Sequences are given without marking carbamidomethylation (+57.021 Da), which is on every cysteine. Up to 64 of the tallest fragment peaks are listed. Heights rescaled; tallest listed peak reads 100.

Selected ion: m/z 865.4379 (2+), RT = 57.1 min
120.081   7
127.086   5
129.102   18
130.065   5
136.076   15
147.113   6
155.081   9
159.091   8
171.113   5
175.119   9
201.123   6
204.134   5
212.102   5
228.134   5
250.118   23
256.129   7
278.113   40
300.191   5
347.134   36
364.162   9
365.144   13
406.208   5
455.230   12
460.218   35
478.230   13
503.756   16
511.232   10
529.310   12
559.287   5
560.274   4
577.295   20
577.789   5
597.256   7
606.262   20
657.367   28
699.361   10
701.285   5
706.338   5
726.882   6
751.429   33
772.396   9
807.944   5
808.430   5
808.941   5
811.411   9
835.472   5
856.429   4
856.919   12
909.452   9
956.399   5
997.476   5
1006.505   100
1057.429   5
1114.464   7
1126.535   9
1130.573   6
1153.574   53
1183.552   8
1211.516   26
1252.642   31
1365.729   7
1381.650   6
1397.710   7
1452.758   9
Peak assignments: 175.119 is y1 +R, 529.310 is y5, 657.367 is y6 +Q, 772.396 is y7 +D, 909.452 is y8 +H, 455.230 is y8++, 1006.505 is y9 +P, 503.756 is y9++, 1153.574 is y10 +F, 1252.642 is y11 +V, 1365.729 is y12 +I, 1452.758 is y13 +S, 726.882 is y13++, 278.113 is b2 +NY, 365.144 is b3 +S, 478.230 is b4 +I, 577.295 is b5 +V, 347.134 is b3-H2O, 460.218 is b4-H2O, 559.287 is b5-H2O, 560.274 is b5-NH3, 1183.552 is b10-H2O, 250.118 is a2, 856.429 is parent-H2O++, 856.919 is parent-NH3++, 201.123 is SI internal, 300.191 is SIV internal, 120.081 is immonium F, 136.076 is immonium Y
ID: NYSIVFPHDQPLSGR
P(correct): 0.99
Not ruled out: none found
Modified residues: none | Chemical formula: C78H116N22O23 | Calculated mass: 1728.8584 Da | Precursor error: +1.7 ppm | Explained intensity: 65% | Backbone bonds with an ion: 10 of 14 | Observed mass: 1728.861 Da
Apparently also in the isolation window: KYGGPPPNWEGPTPGTGCEVFCGK [z=3] - 147.113 is y1, 204.134 is y2, 364.162 is y3, 406.208 is b4, 511.232 is y4, 811.411 is b8, 956.399 is y8, 1114.464 is y10, 1126.535 is b10, 1211.516 is y11, 1381.650 is b13

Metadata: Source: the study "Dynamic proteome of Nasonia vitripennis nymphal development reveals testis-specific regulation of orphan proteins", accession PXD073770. Sample species: Nasonia vitripennis. Proteins were subjected to digestion with trypsin. The instrument used was Q Exactive HF.